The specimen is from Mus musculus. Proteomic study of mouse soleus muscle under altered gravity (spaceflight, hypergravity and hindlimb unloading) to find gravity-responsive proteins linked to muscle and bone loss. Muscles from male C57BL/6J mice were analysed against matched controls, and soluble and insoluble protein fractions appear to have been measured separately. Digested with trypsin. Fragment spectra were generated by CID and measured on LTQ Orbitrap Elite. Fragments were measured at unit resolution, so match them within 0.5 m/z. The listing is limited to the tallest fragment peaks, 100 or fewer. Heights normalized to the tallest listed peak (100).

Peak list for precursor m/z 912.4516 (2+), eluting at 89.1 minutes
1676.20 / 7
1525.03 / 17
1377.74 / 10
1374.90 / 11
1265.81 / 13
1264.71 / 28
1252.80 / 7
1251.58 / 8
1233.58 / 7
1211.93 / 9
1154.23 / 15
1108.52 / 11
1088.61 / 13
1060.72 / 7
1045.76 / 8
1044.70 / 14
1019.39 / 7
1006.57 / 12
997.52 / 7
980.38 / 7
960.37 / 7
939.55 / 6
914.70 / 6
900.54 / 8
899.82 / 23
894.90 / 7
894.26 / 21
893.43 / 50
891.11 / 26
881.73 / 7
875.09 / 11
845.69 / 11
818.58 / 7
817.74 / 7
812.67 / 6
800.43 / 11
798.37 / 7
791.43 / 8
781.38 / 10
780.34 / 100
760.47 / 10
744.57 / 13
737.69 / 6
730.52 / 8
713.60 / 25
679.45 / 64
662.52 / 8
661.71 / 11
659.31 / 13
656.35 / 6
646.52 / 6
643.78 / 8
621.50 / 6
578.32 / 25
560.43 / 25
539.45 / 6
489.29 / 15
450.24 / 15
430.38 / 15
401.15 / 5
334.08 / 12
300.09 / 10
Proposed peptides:
1. K[Carbamyl]QFLEELLTTQC[Carbamidomethyl]DR (confidence 0.55)
2. [Carbamyl]-KQFLEELLTTQC[Carbamidomethyl]DR (confidence 0.35)
The site of the modification is ambiguous.
Neutral mass: 1822.889 Da
Identified fragments (best match):
b3-NH3 430.38
y3 450.24
b4 560.43
y4 578.32
y5 679.45
y6 780.34
y6+i 781.38
b6-H2O 800.43
b6 818.58
y7 893.43
y7+i 894.26
b7-NH3 914.70
y8 1006.57
b8 1044.70
b8+i 1045.76
y10 1264.71
y10+i 1265.81
b11 1374.90
y11 1377.74
y12 1525.03